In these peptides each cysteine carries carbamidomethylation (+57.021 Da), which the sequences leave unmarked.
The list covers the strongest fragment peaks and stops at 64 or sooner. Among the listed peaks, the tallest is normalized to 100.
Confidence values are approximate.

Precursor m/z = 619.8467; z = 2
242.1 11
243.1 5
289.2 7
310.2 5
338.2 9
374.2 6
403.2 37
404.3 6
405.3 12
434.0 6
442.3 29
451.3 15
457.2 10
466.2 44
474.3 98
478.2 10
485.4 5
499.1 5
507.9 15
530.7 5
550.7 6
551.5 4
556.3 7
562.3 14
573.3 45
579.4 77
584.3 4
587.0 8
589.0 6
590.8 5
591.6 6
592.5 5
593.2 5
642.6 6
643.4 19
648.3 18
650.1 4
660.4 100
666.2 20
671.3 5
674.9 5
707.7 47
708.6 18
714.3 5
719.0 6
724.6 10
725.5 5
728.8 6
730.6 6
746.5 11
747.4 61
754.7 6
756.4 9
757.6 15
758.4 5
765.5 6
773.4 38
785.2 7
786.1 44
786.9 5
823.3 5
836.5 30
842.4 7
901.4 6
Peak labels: 289.2 y2 | 403.2 y3 | 474.3 y4 | 573.3 y5 | 660.4 y6 | 773.4 y7 | 901.4 y8 | 451.3 y8^2+ | 507.9 y9^2+ | 338.2 b3 | 466.2 b4 | 579.4 b5 | 765.5 b7 | 836.5 b8 | 457.2 y4-17 | 556.3 y5-17 | 643.4 y6-17 | 756.4 y7-17 | 442.3 y8-18^2+ | 562.3 b5-17 | 648.3 b6-18 | 747.4 b7-18 | 310.2 a3 | 404.3 y3 isotope
Assignment: (pyro)-QLIQLSVANNR
Certainty: firm, 99%
Alternatives: none in contention
Error: +0.8 ppm; Bonds covered: 8 of 10

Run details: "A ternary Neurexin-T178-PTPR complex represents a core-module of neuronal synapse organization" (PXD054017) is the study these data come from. The study covers Mus musculus and Rattus norvegicus. Sample conditions: material: brain membrane fraction; treatment: affinity purification with anti-NRX3; method: Orbitrap Elite, CID top10. Protease: trypsin. Fragment m/z values are accurate only to about 0.5.